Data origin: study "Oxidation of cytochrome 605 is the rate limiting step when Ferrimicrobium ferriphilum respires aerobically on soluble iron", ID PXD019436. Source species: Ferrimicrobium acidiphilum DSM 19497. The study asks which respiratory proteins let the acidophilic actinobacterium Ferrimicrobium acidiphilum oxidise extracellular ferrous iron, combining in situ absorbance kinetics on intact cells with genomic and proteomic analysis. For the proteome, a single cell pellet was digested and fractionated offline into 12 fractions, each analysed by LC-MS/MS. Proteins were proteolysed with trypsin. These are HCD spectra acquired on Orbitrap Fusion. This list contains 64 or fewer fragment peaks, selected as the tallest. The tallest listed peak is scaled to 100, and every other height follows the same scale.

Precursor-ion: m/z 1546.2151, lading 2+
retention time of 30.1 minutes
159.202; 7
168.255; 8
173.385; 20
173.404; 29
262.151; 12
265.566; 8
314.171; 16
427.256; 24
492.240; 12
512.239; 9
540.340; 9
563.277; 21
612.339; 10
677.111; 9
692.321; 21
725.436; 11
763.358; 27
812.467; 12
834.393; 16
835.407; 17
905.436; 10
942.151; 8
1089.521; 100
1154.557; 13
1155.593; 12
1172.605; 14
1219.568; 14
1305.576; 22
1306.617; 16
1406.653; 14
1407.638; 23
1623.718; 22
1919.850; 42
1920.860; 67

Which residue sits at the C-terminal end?
That is arginine (R).

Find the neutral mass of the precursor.
3090.416 Da, i.e. (m/z − 1.00728) × 2.

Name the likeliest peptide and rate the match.
LAELIGQSGSSEPAESETSEPSAAAEATESR
Match probability: 0.99

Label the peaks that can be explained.
  262.15 y2
  314.17 b3
  427.26 b4
  492.24 y4
  540.34 b5
  563.28 y5
  692.32 y6
  763.36 y7
  834.39 y8
  905.44 y9
  1089.52 y11
  1154.56 b12-H2O
  1305.58 y13
  1406.65 y14
  1919.85 y19
  1920.86 y19 13C